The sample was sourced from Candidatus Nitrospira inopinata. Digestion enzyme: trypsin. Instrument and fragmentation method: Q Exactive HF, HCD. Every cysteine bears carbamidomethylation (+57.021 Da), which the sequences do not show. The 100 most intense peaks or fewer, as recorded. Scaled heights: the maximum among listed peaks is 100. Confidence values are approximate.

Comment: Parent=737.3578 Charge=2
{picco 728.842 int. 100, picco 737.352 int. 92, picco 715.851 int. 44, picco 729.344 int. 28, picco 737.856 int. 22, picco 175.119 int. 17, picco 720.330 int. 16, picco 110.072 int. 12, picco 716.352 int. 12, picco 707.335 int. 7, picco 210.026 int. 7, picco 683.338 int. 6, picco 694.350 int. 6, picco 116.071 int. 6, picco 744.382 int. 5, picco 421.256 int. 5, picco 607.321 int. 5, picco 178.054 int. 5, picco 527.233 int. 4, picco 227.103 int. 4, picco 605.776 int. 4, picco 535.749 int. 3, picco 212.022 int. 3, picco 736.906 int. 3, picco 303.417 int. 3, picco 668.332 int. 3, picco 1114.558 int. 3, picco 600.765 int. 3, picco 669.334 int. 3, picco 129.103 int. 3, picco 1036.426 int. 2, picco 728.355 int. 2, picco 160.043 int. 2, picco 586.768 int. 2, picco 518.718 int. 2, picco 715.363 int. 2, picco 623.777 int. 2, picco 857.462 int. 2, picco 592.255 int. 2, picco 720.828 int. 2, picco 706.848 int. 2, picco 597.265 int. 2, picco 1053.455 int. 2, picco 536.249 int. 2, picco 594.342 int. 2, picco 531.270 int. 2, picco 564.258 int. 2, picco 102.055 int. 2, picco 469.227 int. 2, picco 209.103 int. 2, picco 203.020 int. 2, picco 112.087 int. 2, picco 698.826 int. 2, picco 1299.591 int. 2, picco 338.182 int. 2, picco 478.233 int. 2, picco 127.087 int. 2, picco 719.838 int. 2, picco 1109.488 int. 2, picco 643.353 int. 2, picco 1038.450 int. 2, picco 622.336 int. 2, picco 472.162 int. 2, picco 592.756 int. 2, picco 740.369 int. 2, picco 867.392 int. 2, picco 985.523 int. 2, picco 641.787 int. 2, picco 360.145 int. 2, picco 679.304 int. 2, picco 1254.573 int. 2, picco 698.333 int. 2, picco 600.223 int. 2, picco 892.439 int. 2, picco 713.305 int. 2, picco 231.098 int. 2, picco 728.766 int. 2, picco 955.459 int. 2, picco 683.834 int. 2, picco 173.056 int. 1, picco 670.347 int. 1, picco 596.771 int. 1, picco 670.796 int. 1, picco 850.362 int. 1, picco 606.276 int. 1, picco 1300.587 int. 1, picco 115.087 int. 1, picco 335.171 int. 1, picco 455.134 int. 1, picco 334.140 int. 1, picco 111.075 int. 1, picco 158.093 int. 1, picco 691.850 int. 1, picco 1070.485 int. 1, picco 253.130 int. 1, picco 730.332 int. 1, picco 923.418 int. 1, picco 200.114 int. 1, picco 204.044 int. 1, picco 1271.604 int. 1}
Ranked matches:
#1 (carb)-CREQLHGEFVR	85%
Modifications: carbamylation on the N-terminus; Calculated mass: 1472.6943 Da; Share of listed intensity explained: 61%; Protein: Multicopper oxidase (NITINOP_1014, A0A0S4KPR2); Order not fixed by the main ion series: G7-E8
Peak identities: 102.055 E immonium, 110.072 H immonium, 111.075 H immonium isotope, 112.087 R-NH3 immonium, 158.093 y1-NH3, 175.119 y1, 204.044 b1, 334.140 internal GEF, 360.145 b2, 421.256 y3, 472.162 b3-NH3, 518.718 b8-NH3^2, 527.233 b8^2, 592.255 b9-NH3^2, 592.756 b9-NH3^2 isotope, 600.223 b4-NH3, 600.765 b9^2, 607.321 y5, 641.787 b10-NH3^2, 713.305 b5-NH3, 728.355 precursor-H2O^2, 728.842 precursor-NH3^2, 729.344 precursor-NH3^2 isotope, 730.332 b5, 737.352 precursor^2, 737.856 precursor^2 isotope, 744.382 y6, 850.362 b6-NH3, 857.462 y7, 867.392 b6, 985.523 y8, 1036.426 b8-NH3, 1053.455 b8, 1114.558 y9, 1271.604 a10, 1299.591 b10, 1300.587 b10 isotope